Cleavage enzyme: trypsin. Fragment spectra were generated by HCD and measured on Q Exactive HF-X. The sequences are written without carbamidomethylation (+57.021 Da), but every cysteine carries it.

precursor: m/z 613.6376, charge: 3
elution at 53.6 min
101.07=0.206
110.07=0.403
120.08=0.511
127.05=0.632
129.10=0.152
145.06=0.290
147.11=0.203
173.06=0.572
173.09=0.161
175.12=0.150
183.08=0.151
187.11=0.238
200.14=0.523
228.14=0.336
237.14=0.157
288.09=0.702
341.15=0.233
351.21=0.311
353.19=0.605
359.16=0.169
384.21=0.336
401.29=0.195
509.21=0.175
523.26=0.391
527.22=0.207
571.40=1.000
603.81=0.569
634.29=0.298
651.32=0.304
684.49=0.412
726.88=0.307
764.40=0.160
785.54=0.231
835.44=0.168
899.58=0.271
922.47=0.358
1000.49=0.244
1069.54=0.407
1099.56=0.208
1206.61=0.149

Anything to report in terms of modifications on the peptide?
None to report.

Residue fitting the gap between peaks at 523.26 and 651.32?
Delta = 128.06; match: glutamine (Q) (residue mass 128.06).

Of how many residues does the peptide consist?
It has 17 residues.

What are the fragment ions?
101.07 immonium Q, 110.07 immonium H, 120.08 immonium F, 129.10 y1-H2O, 145.06 a2, 147.11 y1, 173.06 b2, 237.14 VH internal, 288.09 b3, 351.21 y3, 384.21 FVH internal, 523.26 y5, 603.81 y11(2+), 634.29 y6-NH3, 651.32 y6, 726.88 y13(2+), 764.40 y7, 835.44 y8, 922.47 y9, 1069.54 y10, 1206.61 y11

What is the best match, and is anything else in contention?
GDDVFVHFSAIQGDGFK - 99%

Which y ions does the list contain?
y1, y3, y5, y6, y7, y8, y9, y10, y11 and y13.